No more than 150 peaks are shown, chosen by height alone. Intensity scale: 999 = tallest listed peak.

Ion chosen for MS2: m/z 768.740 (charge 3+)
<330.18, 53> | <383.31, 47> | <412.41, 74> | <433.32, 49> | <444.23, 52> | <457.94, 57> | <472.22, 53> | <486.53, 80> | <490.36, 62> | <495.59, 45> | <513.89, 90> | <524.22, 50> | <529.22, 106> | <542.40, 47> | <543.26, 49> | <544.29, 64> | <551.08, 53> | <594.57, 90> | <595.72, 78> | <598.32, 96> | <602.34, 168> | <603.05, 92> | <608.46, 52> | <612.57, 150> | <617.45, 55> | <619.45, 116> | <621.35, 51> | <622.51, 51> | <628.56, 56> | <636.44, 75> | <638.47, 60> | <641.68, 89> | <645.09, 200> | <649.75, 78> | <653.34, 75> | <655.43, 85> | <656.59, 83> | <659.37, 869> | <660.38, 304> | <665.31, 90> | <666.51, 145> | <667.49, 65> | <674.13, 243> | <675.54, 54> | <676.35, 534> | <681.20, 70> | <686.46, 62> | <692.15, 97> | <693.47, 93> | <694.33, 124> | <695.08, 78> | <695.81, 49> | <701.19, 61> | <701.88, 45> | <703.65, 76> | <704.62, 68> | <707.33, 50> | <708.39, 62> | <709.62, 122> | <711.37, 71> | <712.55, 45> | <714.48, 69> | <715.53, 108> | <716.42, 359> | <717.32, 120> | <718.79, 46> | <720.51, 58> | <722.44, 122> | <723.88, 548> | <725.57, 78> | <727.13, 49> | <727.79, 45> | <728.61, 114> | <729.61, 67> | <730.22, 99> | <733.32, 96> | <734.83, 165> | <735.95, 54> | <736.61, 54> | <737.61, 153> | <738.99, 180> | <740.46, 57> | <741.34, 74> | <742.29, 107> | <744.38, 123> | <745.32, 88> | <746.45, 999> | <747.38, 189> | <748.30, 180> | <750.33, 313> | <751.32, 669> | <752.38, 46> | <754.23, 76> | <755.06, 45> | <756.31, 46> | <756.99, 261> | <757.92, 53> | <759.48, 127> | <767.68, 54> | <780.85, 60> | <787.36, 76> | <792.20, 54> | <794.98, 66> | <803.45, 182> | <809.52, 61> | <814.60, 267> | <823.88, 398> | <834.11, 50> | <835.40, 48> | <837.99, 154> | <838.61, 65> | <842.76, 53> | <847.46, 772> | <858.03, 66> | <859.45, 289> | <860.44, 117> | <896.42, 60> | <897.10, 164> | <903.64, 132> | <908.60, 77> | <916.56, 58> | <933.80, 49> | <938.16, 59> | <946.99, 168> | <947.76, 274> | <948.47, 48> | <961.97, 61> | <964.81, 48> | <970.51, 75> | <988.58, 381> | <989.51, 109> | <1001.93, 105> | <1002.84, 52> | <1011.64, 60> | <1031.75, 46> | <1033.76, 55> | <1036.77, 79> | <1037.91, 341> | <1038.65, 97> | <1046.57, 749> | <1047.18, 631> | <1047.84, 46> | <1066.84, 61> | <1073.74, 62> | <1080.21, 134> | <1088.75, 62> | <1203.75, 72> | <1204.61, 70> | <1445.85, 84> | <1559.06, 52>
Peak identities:
412.41  b4
433.32  y4
598.32  y16 3+
602.34  b11 2+
612.57  b6
659.37  y6
660.38  y6 isotope
723.88  b13 2+
746.45  y7
747.38  y7 isotope
814.60  b15-H2O 2+ or b8-H2O
823.88  b15 2+
859.45  y8
860.44  y8 isotope
903.64  b9
946.99  y17 2+
988.58  y9
989.51  y9 isotope
1046.57  y19 2+
1088.75  b10
1203.75  b11
1445.85  b13
Top hit: VIAQTVYGAK(+57.02)DIELSPEAQSK
Chance of being right: 45%
Other contenders: VIAQTVYGAKD(+57.02)IELSPEAQSK - 30%

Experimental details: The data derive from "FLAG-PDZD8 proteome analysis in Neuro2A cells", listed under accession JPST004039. Sample organism: Mus musculus. Sample conditions: strain: Neuro2A; material: cells; extract: anti-FLAG immunoprecipitate. The proteins had been digested by trypsin. Measurements were performed with LTQ Orbitrap as the instrument. The fragment scans are low resolution (about ±0.5 m/z).